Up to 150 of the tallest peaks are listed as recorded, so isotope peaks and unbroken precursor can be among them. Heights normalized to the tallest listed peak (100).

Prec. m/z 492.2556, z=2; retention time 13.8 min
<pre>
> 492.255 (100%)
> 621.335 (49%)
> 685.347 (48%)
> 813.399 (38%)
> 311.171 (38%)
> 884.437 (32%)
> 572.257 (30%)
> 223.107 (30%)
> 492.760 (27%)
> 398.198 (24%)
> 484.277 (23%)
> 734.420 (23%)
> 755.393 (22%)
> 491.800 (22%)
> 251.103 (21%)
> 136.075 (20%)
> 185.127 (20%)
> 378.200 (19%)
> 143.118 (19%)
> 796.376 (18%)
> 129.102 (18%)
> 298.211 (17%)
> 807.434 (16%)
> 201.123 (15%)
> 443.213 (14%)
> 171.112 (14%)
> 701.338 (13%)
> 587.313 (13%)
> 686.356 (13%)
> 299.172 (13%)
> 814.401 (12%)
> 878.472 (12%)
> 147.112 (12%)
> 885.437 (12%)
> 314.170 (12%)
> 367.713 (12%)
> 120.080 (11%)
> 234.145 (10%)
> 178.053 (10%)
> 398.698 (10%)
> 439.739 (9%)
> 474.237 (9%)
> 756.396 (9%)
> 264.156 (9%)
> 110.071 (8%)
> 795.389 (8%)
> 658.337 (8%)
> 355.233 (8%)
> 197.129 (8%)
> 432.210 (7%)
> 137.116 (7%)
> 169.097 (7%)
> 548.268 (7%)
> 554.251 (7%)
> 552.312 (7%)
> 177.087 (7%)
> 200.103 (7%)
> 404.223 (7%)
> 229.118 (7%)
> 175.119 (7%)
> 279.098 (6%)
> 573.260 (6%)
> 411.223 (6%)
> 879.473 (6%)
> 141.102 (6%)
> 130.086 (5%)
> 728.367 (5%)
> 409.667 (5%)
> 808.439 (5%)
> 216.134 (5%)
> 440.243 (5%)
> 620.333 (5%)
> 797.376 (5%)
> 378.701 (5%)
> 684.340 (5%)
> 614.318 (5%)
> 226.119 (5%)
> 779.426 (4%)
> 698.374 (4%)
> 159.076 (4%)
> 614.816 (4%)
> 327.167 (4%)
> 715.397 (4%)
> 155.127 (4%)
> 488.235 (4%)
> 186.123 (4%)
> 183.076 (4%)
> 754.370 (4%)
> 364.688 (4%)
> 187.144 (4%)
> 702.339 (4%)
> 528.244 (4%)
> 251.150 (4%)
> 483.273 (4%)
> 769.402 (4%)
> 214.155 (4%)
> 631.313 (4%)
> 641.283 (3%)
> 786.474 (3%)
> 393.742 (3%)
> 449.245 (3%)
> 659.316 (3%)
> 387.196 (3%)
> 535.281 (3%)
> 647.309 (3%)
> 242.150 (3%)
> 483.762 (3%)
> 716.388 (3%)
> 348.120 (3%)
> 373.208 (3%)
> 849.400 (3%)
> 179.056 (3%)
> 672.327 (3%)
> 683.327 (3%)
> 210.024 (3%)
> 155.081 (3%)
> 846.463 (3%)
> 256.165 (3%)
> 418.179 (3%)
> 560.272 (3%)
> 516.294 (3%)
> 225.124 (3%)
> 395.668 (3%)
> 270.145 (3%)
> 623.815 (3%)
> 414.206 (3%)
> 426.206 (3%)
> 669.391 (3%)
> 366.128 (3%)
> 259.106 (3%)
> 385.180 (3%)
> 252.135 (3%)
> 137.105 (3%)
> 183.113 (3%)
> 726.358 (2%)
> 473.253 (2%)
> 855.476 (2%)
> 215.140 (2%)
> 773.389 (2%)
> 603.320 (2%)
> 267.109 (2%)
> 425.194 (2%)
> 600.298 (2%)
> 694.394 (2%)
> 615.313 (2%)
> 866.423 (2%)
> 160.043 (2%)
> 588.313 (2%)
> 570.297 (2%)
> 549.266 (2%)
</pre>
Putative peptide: VAQLEEER[+10.0083]
Confidence: confident
Competing matches: none close
PTMs: a heavy SILAC label on R8; Formula: C34[13C]6H68N8[15N]4O16; Monoisotopic mass: 982.4959 Da; Precursor error: +0.8 ppm; Share of listed intensity explained: 31%; Backbone bonds with an ion: 7 of 7; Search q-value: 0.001; Precursor neutral mass: 982.497 Da; Residues the ladder does not order: none
Fragment ions:
185.13 → y1
314.17 → y2
443.21 → y3
572.26 → y4
813.40 → y6
884.44 → y7
171.11 → b2
299.17 → b3
795.39 → y6-H2O
796.38 → y6-NH3
398.20 → y6-H2O 2+
866.42 → y7-H2O
143.12 → a2
492.26 → parent 2+
398.70 → y6-H2O 2+ isotope
492.76 → parent 2+ isotope
573.26 → y4 isotope
797.38 → y6-NH3 isotope
814.40 → y6 isotope
885.44 → y7 isotope

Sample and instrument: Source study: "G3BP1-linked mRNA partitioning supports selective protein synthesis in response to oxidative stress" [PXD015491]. Source species: Homo sapiens. Recorded for this sample: strain: PC-3; material: cells; extract: streptavidin pull-down of APEX-biotinylated proteins; silac mix: light empty-vector APEX control and heavy APEX-G3BP1. The sample was digested using trypsin. MS/MS on Orbitrap Fusion Lumos, fragmentation by HCD.